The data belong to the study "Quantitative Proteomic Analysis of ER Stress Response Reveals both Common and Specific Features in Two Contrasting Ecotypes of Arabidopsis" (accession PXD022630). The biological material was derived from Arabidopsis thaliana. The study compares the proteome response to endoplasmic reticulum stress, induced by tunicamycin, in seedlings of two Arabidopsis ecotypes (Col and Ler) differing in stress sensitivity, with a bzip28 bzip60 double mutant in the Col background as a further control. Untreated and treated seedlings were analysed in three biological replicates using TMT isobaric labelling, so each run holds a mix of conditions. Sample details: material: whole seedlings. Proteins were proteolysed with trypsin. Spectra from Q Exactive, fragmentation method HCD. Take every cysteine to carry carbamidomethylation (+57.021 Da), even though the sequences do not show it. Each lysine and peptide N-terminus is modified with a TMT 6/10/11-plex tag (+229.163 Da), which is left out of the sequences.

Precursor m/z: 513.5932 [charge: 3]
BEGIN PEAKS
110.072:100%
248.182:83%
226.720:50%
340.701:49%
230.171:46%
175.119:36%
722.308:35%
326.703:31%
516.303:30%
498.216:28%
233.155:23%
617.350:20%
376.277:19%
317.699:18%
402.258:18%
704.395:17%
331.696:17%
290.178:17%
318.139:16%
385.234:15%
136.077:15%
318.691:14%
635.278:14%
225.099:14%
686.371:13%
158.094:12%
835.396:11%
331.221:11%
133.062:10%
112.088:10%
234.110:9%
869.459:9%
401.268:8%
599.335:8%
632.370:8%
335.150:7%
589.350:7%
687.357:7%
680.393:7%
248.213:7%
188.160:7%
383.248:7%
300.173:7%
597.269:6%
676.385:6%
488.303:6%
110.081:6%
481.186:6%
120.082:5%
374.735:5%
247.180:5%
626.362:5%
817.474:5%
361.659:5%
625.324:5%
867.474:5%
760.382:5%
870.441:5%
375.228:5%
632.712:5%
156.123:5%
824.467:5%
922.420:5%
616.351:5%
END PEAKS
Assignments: 175.12 y(1), 335.15 y(2), 498.22 y(3), 635.28 y(4), 318.14 y(4)²⁺, 722.31 y(5), 361.66 y(5)²⁺, 835.40 y(6), 922.42 y(7), 331.22 b(1), 402.26 b(2), 516.30 b(3), 617.35 b(4), 817.47 b(6), 158.09 y(1)-NH3, 481.19 y(3)-NH3, 599.34 b(4)-H2O, 686.37 b(5)-H2O, 687.36 b(5)-NH3, 488.30 a(3), 589.35 a(4), 225.10 internal SH, 110.07 H immonium, 112.09 R-NH3 immonium, 136.08 Y immonium, 230.17 cleaved tag
Assignment: TANTSLSHYCR (90%)
Modified residues: only the fixed ones; Chemical formula: C61[13C]4H104N19[15N]O21S; Monoisotopic mass: 1537.7510 Da; Share of listed intensity explained: 48%; Bond coverage: 10 of 10; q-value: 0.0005; Termini: one end was not made by the enzyme; Residues the ladder does not order: none